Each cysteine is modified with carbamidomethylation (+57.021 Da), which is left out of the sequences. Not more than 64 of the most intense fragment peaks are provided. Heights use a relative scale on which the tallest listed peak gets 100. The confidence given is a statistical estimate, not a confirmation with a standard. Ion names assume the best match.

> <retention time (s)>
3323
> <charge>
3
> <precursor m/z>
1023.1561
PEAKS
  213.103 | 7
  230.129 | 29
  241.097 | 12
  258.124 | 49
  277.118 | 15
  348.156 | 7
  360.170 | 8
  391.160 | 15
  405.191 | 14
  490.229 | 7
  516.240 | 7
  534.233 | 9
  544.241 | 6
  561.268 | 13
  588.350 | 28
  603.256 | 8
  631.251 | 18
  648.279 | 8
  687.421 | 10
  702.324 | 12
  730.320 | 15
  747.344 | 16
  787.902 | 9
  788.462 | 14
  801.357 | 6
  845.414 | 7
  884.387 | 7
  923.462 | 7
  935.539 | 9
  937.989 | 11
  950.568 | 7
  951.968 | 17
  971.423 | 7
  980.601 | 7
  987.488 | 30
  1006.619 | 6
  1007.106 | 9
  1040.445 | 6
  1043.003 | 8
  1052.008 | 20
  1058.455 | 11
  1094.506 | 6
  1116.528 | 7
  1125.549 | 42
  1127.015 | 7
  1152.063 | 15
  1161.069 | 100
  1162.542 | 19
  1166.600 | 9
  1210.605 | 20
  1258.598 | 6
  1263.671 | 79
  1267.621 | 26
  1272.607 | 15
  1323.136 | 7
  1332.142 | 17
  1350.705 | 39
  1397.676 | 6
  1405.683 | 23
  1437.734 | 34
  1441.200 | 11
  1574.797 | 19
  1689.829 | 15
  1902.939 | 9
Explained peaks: {"y6": 588.350, "y7": 687.421, "y8": 788.462, "y9": 935.539, "y12": 1166.600, "y13": 1263.671, "y14": 1350.705, "y15": 1437.734, "y16": 1574.797, "y16++": 787.902, "y17": 1689.829, "y17++": 845.414, "y19++": 923.462, "y20": 1902.939, "y20++": 951.968, "y21++": 987.488, "y22++": 1052.008, "y23++": 1125.549, "y24++": 1161.069, "y25++": 1210.605, "y26++": 1267.621, "y27++": 1332.142, "y28++": 1405.683, "y29++": 1441.200, "b2": 258.124, "b3": 405.191, "b4": 534.233, "b5": 648.279, "b6": 747.344, "b9": 1094.506, "y22-H2O++": 1043.003, "y23-H2O++": 1116.528, "y24-H2O++": 1152.063, "y26-H2O++": 1258.598, "y27-H2O++": 1323.136, "b5-NH3": 631.251, "b6-NH3": 730.320, "b7-NH3": 801.357, "b19-NH3++": 971.423, "b21-NH3++": 1058.455, "a2": 230.129, "FE internal": 277.118, "AFE internal": 348.156, "FEN internal": 391.160, "FENV internal": 490.229}
Candidates, best first:
  WAFENVAFEAGGVDHSSPGSSFTVGGSIVR	0.99
Chemical formula: C137H199N37O44
Monoisotopic mass: 3066.4472 Da
Intensity explained: 84%
Bonds covered: 21 of 29
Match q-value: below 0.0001
Protein match: Lysine--tRNA ligase (lysS, Q0RPT6)
Organism: Frankia alni
Observed mass: 3066.446 Da

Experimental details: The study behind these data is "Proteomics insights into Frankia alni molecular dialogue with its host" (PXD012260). The sample was prepared from Frankia alni ACN14a. The digesting enzyme was trypsin. Mass spectrometer: Q Exactive.